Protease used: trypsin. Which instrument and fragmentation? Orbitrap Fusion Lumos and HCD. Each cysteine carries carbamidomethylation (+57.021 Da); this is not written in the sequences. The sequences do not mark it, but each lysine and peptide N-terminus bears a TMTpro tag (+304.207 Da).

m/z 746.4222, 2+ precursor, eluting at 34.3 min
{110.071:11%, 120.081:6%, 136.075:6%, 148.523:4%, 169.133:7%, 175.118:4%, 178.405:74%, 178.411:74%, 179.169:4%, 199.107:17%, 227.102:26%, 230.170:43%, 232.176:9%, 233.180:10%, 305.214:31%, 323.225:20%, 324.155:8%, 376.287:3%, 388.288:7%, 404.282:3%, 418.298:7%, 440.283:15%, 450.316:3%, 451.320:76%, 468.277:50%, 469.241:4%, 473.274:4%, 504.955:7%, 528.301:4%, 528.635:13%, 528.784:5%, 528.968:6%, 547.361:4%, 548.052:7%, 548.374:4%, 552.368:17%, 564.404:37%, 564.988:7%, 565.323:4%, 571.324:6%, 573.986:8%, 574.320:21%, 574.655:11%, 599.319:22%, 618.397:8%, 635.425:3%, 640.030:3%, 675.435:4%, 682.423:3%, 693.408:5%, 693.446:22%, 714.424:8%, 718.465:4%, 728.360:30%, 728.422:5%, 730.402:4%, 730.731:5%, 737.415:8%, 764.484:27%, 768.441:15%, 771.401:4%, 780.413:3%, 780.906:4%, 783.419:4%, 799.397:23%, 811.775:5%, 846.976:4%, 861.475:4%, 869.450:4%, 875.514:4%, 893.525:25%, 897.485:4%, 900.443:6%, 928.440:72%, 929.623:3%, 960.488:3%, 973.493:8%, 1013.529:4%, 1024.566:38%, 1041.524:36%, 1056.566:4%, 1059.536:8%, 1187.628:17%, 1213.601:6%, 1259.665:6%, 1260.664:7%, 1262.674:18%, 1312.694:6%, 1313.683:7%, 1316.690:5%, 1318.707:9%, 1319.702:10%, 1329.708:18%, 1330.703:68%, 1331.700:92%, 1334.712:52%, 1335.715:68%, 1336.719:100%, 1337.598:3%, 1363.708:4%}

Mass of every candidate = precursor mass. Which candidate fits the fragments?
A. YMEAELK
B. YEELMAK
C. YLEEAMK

A fits best. The number of matched b and y ions is 12 for A, 4 for B and 4 for C.

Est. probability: 0.99
Marked peaks: y1 = 451.320, y2 = 564.404, y3 = 693.446, y4 = 764.484, y5 = 893.525, y6 = 1024.566, b1 = 468.277, b2 = 599.319, b3 = 728.360, b4 = 799.397, b5 = 928.440, b6 = 1041.524, y3-H2O = 675.435, y5-H2O = 875.514, a1 = 440.283, a2 = 571.324, a4 = 771.401, a5 = 900.443, a6 = 1013.529, precursor-H2O(2+) = 737.415, Y immonium = 136.075, cleaved tag = 305.214